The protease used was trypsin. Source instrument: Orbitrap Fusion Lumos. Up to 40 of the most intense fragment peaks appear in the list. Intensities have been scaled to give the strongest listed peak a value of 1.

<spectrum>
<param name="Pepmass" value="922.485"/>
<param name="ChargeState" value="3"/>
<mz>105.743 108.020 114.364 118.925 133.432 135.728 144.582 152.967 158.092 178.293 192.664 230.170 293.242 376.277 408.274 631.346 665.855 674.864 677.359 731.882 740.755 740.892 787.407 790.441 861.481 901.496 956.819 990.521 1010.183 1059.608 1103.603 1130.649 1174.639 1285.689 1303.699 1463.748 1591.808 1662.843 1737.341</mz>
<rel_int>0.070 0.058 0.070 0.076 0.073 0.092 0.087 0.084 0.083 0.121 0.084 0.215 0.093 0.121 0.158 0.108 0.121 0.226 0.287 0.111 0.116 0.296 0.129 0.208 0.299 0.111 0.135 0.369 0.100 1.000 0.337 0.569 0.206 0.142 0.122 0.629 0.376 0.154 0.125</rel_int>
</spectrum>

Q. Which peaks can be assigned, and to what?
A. 1059.608 b5, 1463.748 b9, 1130.649 b6, 1591.808 b10, 990.521 y10, 1103.603 y11, 861.481 y9, 677.359 y7, 674.864 b8 2+, 230.170 intact tag, 790.441 y8, 1174.639 y12, 408.274 b3 2+, 1662.843 b11, 787.407 b10-H2O 2+, 665.855 b8-H2O 2+, 631.346 b7 2+, 158.092 y1-NH3

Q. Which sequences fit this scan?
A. (tmt)-K(tmt)VEEDAMSDQALEALSASLGSR
Probability: 0.99

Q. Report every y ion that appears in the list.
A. y7, y8, y9, y10, y11 and y12.

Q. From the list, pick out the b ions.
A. b3, b5, b6, b7, b8, b9, b10 and b11.

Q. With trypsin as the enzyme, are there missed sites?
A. Yes, 1; the enzyme did not cut after K1.

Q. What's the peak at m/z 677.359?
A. The ion observed at m/z 677.359 is y7. It represents the last 7 residues (SASLGSR), charge 1+.